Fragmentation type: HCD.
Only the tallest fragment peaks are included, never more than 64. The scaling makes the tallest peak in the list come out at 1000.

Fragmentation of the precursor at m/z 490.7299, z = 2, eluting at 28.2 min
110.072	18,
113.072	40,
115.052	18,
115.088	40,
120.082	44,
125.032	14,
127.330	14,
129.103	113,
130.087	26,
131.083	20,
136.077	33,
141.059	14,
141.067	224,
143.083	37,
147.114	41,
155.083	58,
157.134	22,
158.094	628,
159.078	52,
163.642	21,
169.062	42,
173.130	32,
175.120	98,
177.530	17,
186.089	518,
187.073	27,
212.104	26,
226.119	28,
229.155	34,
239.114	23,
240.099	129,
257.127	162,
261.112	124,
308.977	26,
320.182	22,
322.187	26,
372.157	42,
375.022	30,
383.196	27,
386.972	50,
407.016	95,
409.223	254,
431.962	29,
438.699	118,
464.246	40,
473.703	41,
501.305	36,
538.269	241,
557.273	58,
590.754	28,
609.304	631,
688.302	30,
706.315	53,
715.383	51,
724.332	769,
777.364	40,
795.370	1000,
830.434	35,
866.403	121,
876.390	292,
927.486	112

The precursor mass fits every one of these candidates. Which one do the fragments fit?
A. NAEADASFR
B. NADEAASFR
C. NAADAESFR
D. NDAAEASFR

Choose C, NAADAESFR.

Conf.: very high
Annotation:
- 115.088: int AA-28
- 120.082: imm F
- 143.083: int AA
- 158.094: a2
- 159.078: int AD-28
- 169.062: b2-17
- 175.120: y1
- 186.089: b2
- 187.073: int AD
- 239.114: b3-18
- 240.099: b3-17
- 257.127: b3
- 322.187: y2
- 372.157: b4
- 409.223: y3
- 538.269: y4
- 609.304: y5
- 706.315: y6-18
- 724.332: y6
- 777.364: y7-18
- 795.370: y7
- 866.403: y8